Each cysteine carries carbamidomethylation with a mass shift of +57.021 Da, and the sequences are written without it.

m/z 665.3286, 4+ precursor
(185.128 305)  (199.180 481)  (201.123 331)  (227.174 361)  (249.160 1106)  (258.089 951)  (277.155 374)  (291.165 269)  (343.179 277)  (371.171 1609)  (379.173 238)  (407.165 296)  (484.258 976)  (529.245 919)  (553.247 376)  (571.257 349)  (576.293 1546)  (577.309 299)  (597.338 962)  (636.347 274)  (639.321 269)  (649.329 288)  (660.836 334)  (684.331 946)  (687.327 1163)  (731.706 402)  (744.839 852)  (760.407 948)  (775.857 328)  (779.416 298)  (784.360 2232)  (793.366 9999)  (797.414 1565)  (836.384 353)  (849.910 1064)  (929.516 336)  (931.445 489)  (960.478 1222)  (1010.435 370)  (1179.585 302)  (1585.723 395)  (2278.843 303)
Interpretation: EAPCILIYIPDGHTK[+114.0429]EMPTSGSK (secure, 99%)
PTMs: a diglycine remnant of ubiquitin on K15; Calculated mass: 2657.2829 Da; Mass error: +0.9 ppm; Protein match: Bifunctional glutamate/proline--tRNA ligase (Eprs1, Q8CGC7); Position in protein: 694-716; Order not shown by the fragments: E1-I5, G12-H13, T14-K15, E16-M17, P18-S20, G21-K23
Annotation:
mz,ion
793.37,y14++
784.36,y14-H2O++
371.17,int. PCI
797.41,b7
576.29,y6
960.48,b8
687.33,y12++
249.16,int. IY-CO
849.91,y15++
484.26,int. PCIL
597.34,int. PCILI
258.09,int. PC
760.41,int. PCILIY
684.33,b6
529.25,y14+++
744.84,y13++
931.45,y16++
199.18,int. IL-CO
1585.72,y14
553.25,b5-H2O
277.16,int. IY
227.17,int. IL
836.38,y8
571.26,b5
660.84,precursor-H2O++++
1179.59,y10
779.42,b7-H2O
407.17,int. PDGH
291.17,y3

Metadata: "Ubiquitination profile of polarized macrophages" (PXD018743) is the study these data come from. Species sampled: Mus musculus. The study profiles protein ubiquitination in mouse macrophages polarized by different stimuli. Macrophages treated with PBS (control), LPS (pro-inflammatory) or IL-4 (alternative stimulation) were subjected to ubiquitin-remnant (K-ε-GG) peptide enrichment and label-free LC-MS/MS, one run per condition. Sample details: material: macrophages; treatment: interleukin-4; extract: K-ε-GG ubiquitin remnant peptide enrichment. Protease for the digest: trypsin. Instrument: Q Exactive; fragmentation: HCD.